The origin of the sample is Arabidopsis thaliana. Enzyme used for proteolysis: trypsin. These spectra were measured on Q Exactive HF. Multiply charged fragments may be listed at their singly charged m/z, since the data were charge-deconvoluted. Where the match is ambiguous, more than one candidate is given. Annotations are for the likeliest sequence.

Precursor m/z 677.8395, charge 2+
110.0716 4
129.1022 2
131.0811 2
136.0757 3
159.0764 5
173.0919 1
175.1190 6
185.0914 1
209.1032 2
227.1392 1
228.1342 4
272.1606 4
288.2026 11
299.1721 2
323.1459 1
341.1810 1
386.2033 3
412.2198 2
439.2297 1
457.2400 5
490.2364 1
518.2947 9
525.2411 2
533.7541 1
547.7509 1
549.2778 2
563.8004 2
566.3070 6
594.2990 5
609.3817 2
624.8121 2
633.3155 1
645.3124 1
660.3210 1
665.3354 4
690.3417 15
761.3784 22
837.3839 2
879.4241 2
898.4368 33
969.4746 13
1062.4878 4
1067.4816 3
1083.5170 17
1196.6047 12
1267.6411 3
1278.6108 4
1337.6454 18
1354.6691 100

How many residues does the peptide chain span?
13 residues.

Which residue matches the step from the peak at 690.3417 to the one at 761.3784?
The separation is 71.0367, consistent with alanine (A) at residue mass 71.0371.

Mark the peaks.
imm. H at 110.0716 | a2+ at 131.0811 | b2+ at 159.0764 | y1+ at 175.1190 | internal AH at 209.1032 | internal LN at 228.1342 | b3+ at 272.1606 | y2+ at 288.2026 | internal ALN at 299.1721 | internal NAH at 323.1459 | b4+ at 386.2033 | b5-H2O+ at 439.2297 | b5+ at 457.2400 | y4+ at 518.2947 | b11-H2O++ at 525.2411 | y10-NH3++ at 533.7541 | a6+ at 566.3070 | b6+ at 594.2990 | y5+ at 633.3155 | b7+ at 665.3354 | y6+ at 690.3417 | y7+ at 761.3784 | b9+ at 837.3839 | y8+ at 898.4368 | y9+ at 969.4746 | b11+ at 1067.4816 | y10+ at 1083.5170 | y11+ at 1196.6047 | y12+ at 1267.6411 | p+ at 1354.6691

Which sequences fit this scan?
1) SALNAHAGDTELR: 99%

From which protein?
Transcription factor TGA6 (TGA6, Q39140), residues 134 to 146 (shared; other genes: 1).

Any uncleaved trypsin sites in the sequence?
It has none.

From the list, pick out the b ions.
b2, b3, b4, b5, b6, b7, b9 and b11.

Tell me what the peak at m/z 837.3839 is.
The signal at m/z 837.3839 is annotated b9+: the first 9 residues (SALNAHAGD), charge 1+.